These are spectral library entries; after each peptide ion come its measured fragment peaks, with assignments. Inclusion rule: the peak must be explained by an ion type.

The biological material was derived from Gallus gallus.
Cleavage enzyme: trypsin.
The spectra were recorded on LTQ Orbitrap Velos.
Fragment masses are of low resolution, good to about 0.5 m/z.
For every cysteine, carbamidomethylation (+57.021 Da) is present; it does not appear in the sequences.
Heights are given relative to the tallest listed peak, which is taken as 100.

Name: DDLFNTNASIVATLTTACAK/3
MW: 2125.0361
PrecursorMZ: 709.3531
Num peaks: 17
344.2 15 b3
378.3 18 y3
449.3 22 y4
491.2 14 b4
550.3 37 y5
595.9 19 b11++
631.6 17 b12++
651.4 100 y6
652.6 28 y6 M+1
729.7 45 b14-H2O++
764.4 32 y7
789.2 27 b15++
818.7 12 y16++
830.7 49 b16-H2O++
936.5 22 y9
954.9 11 b18++
1091.6 12 b10
Certainty: high, 99%

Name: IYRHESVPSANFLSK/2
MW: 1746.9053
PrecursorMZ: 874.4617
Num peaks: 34
433.3 19 b3
434.4 7 b3 M+1
494.3 10 y4
535.5 7 b9++
562.0 7 b10-H2O++
608.4 14 y5
628.0 50 b11++
679.6 13 y6
682.4 14 b5-NH3
699.4 38 b5
700.5 15 b5 M+1
701.6 72 b12++
736.3 12 y13++
758.2 49 b13++
768.5 17 b6-H2O
786.4 30 b6
787.4 18 b6 M+1
818.2 7 y14++
885.5 100 b7
886.5 35 b7 M+1
1049.6 18 y10
1050.6 10 y10 M+1
1140.6 21 b10
1141.7 12 b10 M+1
1254.6 26 b11
1315.7 14 y12
1316.6 8 y12 M+1
1373.8 8 a12
1401.7 14 b12
1402.7 10 b12 M+1
1486.9 7 a13
1514.9 23 b13
1515.9 26 b13 M+1
1584.0 8 b14-H2O
Certainty: high, 99%

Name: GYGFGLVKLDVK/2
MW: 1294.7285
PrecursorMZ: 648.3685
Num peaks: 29
228.2 4 y2-H2O
246.2 31 y2
278.3 5 b3
361.3 3 y3
397.3 5 a4
436.4 6 y8++
456.4 4 y4-H2O
474.4 13 y4
510.0 12 y9++
538.5 31 y10++
567.4 7 a6
577.3 9 b6-H2O
602.4 21 y5
676.6 12 b7-H2O
677.5 3 b7-H2O M+1
694.5 5 b7
701.6 31 y6
702.6 10 y6 M+1
814.6 11 y7
815.6 4 y7 M+1
871.7 39 y8
872.7 17 y8 M+1
935.7 7 b9
1050.6 100 b10
1051.7 56 b10 M+1
1075.7 12 y10
1076.6 5 y10 M+1
1149.7 16 b11
1150.7 7 b11 M+1
Certainty: high, 99%

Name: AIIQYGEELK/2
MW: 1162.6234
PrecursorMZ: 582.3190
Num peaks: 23
185.1 7 b2
242.2 10 y2-H2O
260.2 4 y2
298.3 8 b3
389.3 5 y3
426.3 5 b4
490.4 100 y8++
518.4 6 y4
547.3 9 y9++
589.4 4 b5
646.4 3 b6
720.5 4 y6-H2O
738.5 62 y6
739.4 15 y6 M+1
775.5 5 b7
848.5 4 y7-H2O
866.5 40 y7
867.5 9 y7 M+1
904.5 4 b8
979.5 35 y8
980.6 12 y8 M+1
1017.6 8 b9
1018.5 4 b9 M+1
Certainty: high, 99%